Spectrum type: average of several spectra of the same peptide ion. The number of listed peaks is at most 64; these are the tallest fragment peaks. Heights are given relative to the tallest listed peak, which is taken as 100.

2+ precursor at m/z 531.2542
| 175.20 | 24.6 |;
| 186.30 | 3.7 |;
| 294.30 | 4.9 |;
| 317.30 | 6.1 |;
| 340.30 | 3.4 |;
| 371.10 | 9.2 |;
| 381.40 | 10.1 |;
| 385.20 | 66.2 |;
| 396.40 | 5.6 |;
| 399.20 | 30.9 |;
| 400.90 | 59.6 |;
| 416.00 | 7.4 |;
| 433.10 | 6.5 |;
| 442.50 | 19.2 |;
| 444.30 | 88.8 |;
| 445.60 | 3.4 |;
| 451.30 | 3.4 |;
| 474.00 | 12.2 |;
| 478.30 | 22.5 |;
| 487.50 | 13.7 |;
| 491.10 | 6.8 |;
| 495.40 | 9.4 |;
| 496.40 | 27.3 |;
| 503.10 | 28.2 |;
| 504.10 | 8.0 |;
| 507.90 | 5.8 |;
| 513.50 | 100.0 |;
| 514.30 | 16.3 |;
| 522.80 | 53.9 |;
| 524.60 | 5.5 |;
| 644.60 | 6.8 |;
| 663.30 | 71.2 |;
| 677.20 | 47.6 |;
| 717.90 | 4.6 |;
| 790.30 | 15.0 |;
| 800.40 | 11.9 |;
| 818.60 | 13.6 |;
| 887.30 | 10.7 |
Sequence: SSSHYDLPR
Assignment confidence: 99%
Molecular formula: C45H68N14O16
Monoisotopic mass: 1060.4938 Da
Protein: Probable choline-phosphate cytidylyltransferase (SPCC1827.02c, O74975)
Protein positions: 337-345
Protein's organism: Schizosaccharomyces pombe
Residues the ladder does not order: Y5-D6, P8-R9
What each peak is:
| 175.20 | 24.6 | <y1 or b2>;
| 186.30 | 3.7 | <n/a>;
| 294.30 | 4.9 | <n/a>;
| 317.30 | 6.1 | <n/a>;
| 340.30 | 3.4 | <n/a>;
| 371.10 | 9.2 | <a4>;
| 381.40 | 10.1 | <n/a>;
| 385.20 | 66.2 | <y3>;
| 396.40 | 5.6 | <n/a>;
| 399.20 | 30.9 | <b4>;
| 400.90 | 59.6 | <y6++>;
| 416.00 | 7.4 | <n/a>;
| 433.10 | 6.5 | <n/a>;
| 442.50 | 19.2 | <n/a>;
| 444.30 | 88.8 | <y7++ or b8++>;
| 445.60 | 3.4 | <n/a>;
| 451.30 | 3.4 | <n/a>;
| 474.00 | 12.2 | <n/a>;
| 478.30 | 22.5 | <n/a>;
| 487.50 | 13.7 | <n/a>;
| 491.10 | 6.8 | <n/a>;
| 495.40 | 9.4 | <n/a>;
| 496.40 | 27.3 | <n/a>;
| 503.10 | 28.2 | <n/a>;
| 504.10 | 8.0 | <n/a>;
| 507.90 | 5.8 | <n/a>;
| 513.50 | 100.0 | <n/a>;
| 514.30 | 16.3 | <n/a>;
| 522.80 | 53.9 | <n/a>;
| 524.60 | 5.5 | <n/a>;
| 644.60 | 6.8 | <n/a>;
| 663.30 | 71.2 | <y5>;
| 677.20 | 47.6 | <b6>;
| 717.90 | 4.6 | <n/a>;
| 790.30 | 15.0 | <b7>;
| 800.40 | 11.9 | <y6>;
| 818.60 | 13.6 | <n/a>;
| 887.30 | 10.7 | <y7 or b8>

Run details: Sample: Schizosaccharomyces pombe. Acquired with CID fragmentation. The fragment scans are low resolution (about ±0.5 m/z).